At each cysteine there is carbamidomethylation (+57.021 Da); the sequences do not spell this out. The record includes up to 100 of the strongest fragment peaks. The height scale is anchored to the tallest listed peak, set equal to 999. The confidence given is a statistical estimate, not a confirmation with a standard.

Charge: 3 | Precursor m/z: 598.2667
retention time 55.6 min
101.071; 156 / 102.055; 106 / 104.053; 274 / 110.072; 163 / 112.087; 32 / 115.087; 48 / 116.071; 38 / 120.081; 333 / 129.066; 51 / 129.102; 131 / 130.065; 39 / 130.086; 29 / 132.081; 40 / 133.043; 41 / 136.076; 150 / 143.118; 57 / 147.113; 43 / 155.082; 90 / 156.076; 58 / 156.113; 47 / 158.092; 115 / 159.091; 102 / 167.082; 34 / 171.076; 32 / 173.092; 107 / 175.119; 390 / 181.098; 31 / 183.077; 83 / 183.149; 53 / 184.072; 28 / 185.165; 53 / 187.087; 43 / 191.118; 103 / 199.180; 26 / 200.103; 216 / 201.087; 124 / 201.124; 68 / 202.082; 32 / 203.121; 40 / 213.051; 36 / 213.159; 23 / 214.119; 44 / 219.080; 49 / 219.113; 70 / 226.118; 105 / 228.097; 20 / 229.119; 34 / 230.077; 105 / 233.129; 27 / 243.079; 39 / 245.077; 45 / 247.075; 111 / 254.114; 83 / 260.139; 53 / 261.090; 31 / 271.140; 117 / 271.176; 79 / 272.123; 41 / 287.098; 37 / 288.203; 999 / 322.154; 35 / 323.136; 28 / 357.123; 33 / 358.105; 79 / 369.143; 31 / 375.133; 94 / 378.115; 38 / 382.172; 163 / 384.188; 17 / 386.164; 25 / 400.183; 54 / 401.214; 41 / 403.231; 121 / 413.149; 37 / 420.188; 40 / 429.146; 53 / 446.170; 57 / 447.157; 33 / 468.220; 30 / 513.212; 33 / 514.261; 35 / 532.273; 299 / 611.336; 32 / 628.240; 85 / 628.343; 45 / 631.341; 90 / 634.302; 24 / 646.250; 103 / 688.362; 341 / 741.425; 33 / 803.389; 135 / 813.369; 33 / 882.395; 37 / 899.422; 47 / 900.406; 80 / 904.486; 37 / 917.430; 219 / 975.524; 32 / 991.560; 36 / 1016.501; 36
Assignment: EAAQMDMVNDGVEDLR 99%
Modifications: none | Elemental formula: C71H117N21O29S2 | Monoisotopic mass: 1791.7767 Da | Intensity explained: 64% | Bonds covered: 13 of 15 | Source protein: Glutathione S-transferase P 1 (Gstp1, P19157) | Observed mass: 1791.778 Da | Order not fixed by the main ion series: E1-A2, M5-D6
Ions assigned: imm(Q) 101.071 | a1 102.055 | imm(M) 104.053 | imm(R-NH3) 112.087 | y1-NH3 158.092 | a2 173.092 | y1 175.119 | b2-H2O 183.077 | internal AQ 200.103 | b2 201.087 | internal VE-CO 201.124 | internal ND-CO 202.082 | internal VN 214.119 | internal MD-CO 219.080 | internal VE 229.119 | internal ND 230.077 | internal ED 245.077 | internal MD 247.075 | b3-H2O 254.114 | internal AAQ 271.140 | y2-NH3 271.176 | b3 272.123 | internal NDG 287.098 | y2 288.203 | internal QMD 375.133 | internal MDM 378.115 | b4-H2O 382.172 | internal VNDG 386.164 | b4 400.183 | y3 403.231 | internal AQMD 446.170 | b5-H2O 513.212 | y4-H2O 514.261 | y4 532.273 | b6-H2O 628.240 | y5 631.341 | b6 646.250 | y6 688.362 | y7 803.389 | y8-H2O 899.422 | y8-NH3 900.406 | y8 917.430 | y9 1016.501

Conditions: Organism(s): Mus musculus. Conditions of this sample: strain: C57BL/6J; material: hippocampus; time: 7 days after status epilepticus induction. Digestion protease: trypsin. Spectrometer: Q Exactive.